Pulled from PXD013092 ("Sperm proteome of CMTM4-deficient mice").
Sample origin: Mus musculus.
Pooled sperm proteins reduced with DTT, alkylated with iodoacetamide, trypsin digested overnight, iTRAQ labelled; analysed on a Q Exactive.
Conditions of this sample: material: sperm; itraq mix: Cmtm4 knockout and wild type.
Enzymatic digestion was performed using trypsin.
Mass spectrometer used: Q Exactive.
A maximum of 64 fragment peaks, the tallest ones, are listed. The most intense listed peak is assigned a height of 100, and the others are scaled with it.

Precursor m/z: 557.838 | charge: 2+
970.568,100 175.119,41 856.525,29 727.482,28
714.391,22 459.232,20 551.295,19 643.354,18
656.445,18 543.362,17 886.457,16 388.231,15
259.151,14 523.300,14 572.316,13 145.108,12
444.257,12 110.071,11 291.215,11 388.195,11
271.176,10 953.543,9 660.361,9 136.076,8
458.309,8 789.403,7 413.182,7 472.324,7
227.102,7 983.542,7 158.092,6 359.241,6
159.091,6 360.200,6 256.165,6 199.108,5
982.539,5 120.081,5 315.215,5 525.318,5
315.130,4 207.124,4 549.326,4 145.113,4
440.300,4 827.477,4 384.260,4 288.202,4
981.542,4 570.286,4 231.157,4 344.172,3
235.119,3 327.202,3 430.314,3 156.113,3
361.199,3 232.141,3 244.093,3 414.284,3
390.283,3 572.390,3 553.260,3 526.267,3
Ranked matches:
1. [iTRAQ4plex]-NEALAALLR, probability 99%
Modifications: an iTRAQ 4-plex tag on the N-terminus | Elemental formula: C46[13C]3H87N14[15N]O14 | Calculated mass: 1113.6628 Da | Matched intensity: 46% | Protein match: Plastin-3 (Pls3, Q99K51) | Location: 248-256 | Neutral mass: 1113.661 Da | Stretches of unproven order: none
Marked peaks: 175.119 y1, 856.525 y8, 727.482 y7, 714.391 b6, 459.232 b3, 643.354 b5, 656.445 y6, 543.362 y5, 259.151 b1, 572.316 b4, 145.108 tag ion, 388.195 b2, 271.176 y2-NH3, 472.324 y4, 158.092 y1-NH3, 360.200 a2, 256.165 int(ALA), 549.326 parent-NH3²⁺, 827.477 b7, 384.260 y3-NH3, 288.202 y2, 231.157 a1, 327.202 int(ALAA)